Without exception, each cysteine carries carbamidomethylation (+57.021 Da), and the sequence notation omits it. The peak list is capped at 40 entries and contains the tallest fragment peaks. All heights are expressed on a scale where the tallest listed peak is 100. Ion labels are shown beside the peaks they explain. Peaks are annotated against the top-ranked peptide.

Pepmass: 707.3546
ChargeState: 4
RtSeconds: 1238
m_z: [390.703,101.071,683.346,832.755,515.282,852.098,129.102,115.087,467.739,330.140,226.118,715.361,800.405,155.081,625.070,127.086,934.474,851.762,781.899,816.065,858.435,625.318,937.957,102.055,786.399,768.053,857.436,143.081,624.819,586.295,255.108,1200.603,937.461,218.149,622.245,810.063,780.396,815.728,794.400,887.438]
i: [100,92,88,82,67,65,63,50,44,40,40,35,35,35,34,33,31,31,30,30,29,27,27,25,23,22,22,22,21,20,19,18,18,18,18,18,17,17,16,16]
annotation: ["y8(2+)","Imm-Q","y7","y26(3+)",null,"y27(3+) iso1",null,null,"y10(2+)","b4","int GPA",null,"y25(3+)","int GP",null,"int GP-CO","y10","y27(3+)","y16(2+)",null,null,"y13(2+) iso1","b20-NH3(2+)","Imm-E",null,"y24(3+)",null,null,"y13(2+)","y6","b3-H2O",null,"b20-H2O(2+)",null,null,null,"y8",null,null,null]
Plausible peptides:
1) GSQGPPGPTGNKGQKGEKGEPGPPGPAGER with an M+1 precursor (90%)
Modifications: none | Monoisotopic mass: 2824.3852 Da | Intensity explained: 65% | From protein: Collectin-12 (COLEC12, Q5KU26) | Organism: Homo sapiens

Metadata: Species: Homo sapiens. Protease: trypsin. Fragmentation method: HCD.